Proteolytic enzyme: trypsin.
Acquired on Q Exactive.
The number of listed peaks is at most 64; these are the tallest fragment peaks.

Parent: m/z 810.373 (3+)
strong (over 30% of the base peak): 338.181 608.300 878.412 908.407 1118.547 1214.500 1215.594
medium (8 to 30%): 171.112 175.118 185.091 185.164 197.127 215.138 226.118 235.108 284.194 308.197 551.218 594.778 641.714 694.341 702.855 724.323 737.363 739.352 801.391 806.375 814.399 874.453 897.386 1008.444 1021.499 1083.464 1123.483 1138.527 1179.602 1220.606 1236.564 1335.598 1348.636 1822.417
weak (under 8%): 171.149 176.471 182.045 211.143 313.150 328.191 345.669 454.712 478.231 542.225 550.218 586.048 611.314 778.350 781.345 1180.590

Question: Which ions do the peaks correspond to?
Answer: 175.118 -> y1, 338.181 -> y2, 724.323 -> y6, 908.407 -> y8, 454.712 -> y8++, 1021.499 -> y9, 1118.547 -> y10, 1215.594 -> y11, 608.300 -> y11++, 897.386 -> b8, 1083.464 -> b9, 1214.500 -> b10, 185.164 -> a2, 171.112 -> int(LG), 185.091 -> int(PS), 211.143 -> int(PL), 308.197 -> int(PPL)

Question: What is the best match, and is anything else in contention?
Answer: VLGHSDQC(+57.02)WMPPLPSPSSDYR
Estimated confidence: confident